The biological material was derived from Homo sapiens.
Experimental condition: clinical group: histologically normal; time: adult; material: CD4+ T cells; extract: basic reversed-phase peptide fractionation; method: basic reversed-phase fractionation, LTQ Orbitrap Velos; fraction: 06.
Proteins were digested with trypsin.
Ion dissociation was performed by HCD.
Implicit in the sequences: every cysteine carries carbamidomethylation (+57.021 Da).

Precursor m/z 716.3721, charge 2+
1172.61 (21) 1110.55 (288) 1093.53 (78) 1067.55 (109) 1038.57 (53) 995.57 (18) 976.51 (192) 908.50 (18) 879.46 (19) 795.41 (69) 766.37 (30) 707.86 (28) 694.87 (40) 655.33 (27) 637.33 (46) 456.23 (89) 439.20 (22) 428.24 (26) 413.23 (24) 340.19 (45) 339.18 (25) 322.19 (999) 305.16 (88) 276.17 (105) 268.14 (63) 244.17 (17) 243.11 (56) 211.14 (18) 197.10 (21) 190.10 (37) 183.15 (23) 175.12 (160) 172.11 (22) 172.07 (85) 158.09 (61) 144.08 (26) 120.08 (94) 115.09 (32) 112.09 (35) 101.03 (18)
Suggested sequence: [+43.0058]-GAAGRPLELSDFR
Conf.: 99%
Modifications: carbamylation on the N-terminus | Molecular formula: C61H98N20O20 | Calculated mass: 1430.7266 Da | Backbone bonds with an ion: 10 of 12 | Protein match: Lamina-associated polypeptide 2, isoforms beta/gamma (TMPO, P42167) | Position in protein: 369-381 | Organism: Homo sapiens | Observed mass: 1430.730 Da
Ion assignments: 175.12 = y1+ +R; 322.19 = y2+ +F; 637.33 = y5+ +LSD; 766.37 = y6+ +E; 879.46 = y7+ +L; 976.51 = y8+ +P; 101.03 = b1+ +[+43.0058]-G; 172.07 = b2+ +A; 243.11 = b3+ +A; 456.23 = b5+ +GR; 795.41 = b8+ +PLE; 908.50 = b9+ +L; 1110.55 = b11+ +SD; 158.09 = y1-NH3+; 305.16 = y2-NH3+; 1172.61 = y10-NH3+; 439.20 = b5-NH3+; 268.14 = b6-H2O++; 1093.53 = b11-NH3+; 144.08 = a2+; 428.24 = a5+; 707.86 = precursor-NH3++; 183.15 = internal PL-CO; 211.14 = internal PL; 340.19 = internal PLE; 655.33 = internal PLELSD; 112.09 = R-NH3 immonium; 120.08 = F immonium